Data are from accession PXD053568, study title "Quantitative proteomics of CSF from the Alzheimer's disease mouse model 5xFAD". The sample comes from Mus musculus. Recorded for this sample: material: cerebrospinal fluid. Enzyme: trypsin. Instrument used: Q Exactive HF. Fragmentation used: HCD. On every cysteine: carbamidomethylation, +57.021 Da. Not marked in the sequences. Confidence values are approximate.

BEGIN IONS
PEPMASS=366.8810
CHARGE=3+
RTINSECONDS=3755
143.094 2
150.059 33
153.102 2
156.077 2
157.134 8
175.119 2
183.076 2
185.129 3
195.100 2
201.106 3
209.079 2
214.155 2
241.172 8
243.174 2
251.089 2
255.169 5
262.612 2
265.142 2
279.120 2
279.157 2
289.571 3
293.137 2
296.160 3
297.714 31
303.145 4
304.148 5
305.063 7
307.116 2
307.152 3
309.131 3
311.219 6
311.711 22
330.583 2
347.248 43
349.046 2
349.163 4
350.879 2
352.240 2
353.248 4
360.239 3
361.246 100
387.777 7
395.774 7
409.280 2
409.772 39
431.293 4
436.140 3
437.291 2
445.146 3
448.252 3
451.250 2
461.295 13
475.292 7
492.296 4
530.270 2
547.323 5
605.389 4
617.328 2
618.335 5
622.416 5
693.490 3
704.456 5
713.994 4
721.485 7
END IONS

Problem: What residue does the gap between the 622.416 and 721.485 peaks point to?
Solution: They sit 99.069 apart, and that matches valine (V) (residue mass 99.068).

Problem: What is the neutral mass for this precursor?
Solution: 1097.621 Da, from (m/z − 1.00728) × 3.

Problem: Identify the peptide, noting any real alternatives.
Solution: RRPVIVPMM
Estimated confidence: very strong

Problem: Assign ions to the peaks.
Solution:
y1 150.059
b4²⁺ 255.169
b5 622.416
b5²⁺ 311.711
b6 721.485
b6²⁺ 361.246
b7²⁺ 409.772
b8²⁺ 475.292
b5-NH3 605.389
b6-NH3 704.456
b6-H2O²⁺ 352.240
a6 693.490
int. PVIV 409.280

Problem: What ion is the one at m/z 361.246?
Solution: The peak at m/z 361.246 is b6²⁺: the first 6 residues (RRPVIV), charge 2+.